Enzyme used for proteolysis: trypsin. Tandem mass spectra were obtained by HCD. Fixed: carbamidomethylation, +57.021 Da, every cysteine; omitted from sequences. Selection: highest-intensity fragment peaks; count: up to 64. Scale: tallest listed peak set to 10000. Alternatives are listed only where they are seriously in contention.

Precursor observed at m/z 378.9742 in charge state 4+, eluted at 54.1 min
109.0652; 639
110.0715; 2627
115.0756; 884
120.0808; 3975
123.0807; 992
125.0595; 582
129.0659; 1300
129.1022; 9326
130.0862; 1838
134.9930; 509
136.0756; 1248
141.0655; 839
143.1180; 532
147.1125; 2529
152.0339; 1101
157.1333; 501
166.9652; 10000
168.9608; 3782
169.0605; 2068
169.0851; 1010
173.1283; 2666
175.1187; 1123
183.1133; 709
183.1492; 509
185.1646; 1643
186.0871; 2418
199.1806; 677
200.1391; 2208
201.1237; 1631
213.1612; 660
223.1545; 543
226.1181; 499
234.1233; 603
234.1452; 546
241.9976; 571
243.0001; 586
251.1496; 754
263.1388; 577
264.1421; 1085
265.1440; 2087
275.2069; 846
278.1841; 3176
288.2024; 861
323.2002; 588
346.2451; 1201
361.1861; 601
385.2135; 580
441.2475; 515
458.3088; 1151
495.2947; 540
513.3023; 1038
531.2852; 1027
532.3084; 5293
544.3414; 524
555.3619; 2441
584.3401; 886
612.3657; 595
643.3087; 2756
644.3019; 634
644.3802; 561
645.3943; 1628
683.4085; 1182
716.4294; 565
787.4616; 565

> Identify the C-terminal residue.
It is lysine (K).

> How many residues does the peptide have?
15 amino acid residues.

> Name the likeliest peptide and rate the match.
1. GQVAKLEAALGEAKK, 99%

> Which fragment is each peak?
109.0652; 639 ?
110.0715; 2627 ?
115.0756; 884 ?
120.0808; 3975 ?
123.0807; 992 ?
125.0595; 582 ?
129.0659; 1300 ?
129.1022; 9326 y1-H2O
130.0862; 1838 y1-NH3
134.9930; 509 ?
136.0756; 1248 ?
141.0655; 839 ?
143.1180; 532 ?
147.1125; 2529 y1
152.0339; 1101 ?
157.1333; 501 ?
166.9652; 10000 ?
168.9608; 3782 ?
169.0605; 2068 b2-NH3
169.0851; 1010 ?
173.1283; 2666 ?
175.1187; 1123 ?
183.1133; 709 ?
183.1492; 509 ?
185.1646; 1643 ?
186.0871; 2418 b2
199.1806; 677 ?
200.1391; 2208 ?
201.1237; 1631 ?
213.1612; 660 ?
223.1545; 543 ?
226.1181; 499 ?
234.1233; 603 ?
234.1452; 546 ?
241.9976; 571 ?
243.0001; 586 ?
251.1496; 754 ?
263.1388; 577 ?
264.1421; 1085 ?
265.1440; 2087 ?
275.2069; 846 y2
278.1841; 3176 ?
288.2024; 861 ?
323.2002; 588 y6^2
346.2451; 1201 y3
361.1861; 601 ?
385.2135; 580 ?
441.2475; 515 ?
458.3088; 1151 ?
495.2947; 540 ?
513.3023; 1038 ?
531.2852; 1027 ?
532.3084; 5293 y5
544.3414; 524 ?
555.3619; 2441 ?
584.3401; 886 ?
612.3657; 595 ?
643.3087; 2756 ?
644.3019; 634 ?
644.3802; 561 ?
645.3943; 1628 y6
683.4085; 1182 ?
716.4294; 565 y7
787.4616; 565 y8

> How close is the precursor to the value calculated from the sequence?
The theoretical value, m/z 378.9741, yields a relative error of +0.4 ppm.

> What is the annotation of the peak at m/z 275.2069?
m/z: 275.2069 | Ion: y2 | Description: the last 2 residues (KK), charge 1+

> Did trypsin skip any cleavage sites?
Missed sites: 2, after K5 and K14.

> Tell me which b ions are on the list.
b2.